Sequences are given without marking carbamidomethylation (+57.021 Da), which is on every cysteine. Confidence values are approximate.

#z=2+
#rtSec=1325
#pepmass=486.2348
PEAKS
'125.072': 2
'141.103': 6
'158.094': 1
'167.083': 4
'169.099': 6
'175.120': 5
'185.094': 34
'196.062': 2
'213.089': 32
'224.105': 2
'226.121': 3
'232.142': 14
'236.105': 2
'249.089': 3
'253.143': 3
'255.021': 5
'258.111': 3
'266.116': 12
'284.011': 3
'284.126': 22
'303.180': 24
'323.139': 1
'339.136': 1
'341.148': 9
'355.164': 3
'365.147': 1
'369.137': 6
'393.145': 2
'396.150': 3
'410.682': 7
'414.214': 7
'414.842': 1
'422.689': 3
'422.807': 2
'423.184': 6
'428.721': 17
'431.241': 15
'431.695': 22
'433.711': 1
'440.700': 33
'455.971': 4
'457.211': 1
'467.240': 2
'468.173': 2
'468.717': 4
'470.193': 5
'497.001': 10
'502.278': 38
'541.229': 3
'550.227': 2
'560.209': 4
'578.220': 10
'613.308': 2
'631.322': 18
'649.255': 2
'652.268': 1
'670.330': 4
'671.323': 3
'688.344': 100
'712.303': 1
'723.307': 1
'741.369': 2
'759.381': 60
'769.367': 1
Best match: DPAGEAQAGR, high, 99%
Mass error: +8.5 ppm
Share of listed intensity explained: 74%
Bond coverage: 9 of 9
From protein: RCC1 domain-containing protein 1 (RCCD1, A6NED2)
Position in protein: 124-133
Measured neutral mass: 970.455 Da
Order not fixed by the main ion series: none
Matched peaks: 688.344 -> y7+ | 759.381 -> y8+ | 502.278 -> y5+ | 185.094 -> a2+ | 213.089 -> b2+ | 303.180 -> y3+ | 284.126 -> b3+ | 631.322 -> y6+ | 428.721 -> y9++ | 431.241 -> y4+ | 232.142 -> y2+ | 266.116 -> b3-H2O+ | 341.148 -> b4+ | 414.214 -> y4-NH3+ | 169.099 -> PA internal | 141.103 -> PA-CO internal | 175.120 -> y1+ | 470.193 -> b5+ | 670.330 -> y7-H2O+ | 226.121 -> PAG internal | 258.111 -> AGE internal | 671.323 -> y7-NH3+ | 355.164 -> PAGE internal | 541.229 -> b6+ | 613.308 -> y6-H2O+ | 741.369 -> y8-H2O+ | 158.094 -> y1-NH3+ | 652.268 -> b7-NH3+ | 323.139 -> b4-H2O+ | 723.307 -> b8-NH3+

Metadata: Sample origin: Homo sapiens. How were the ions fragmented? By HCD.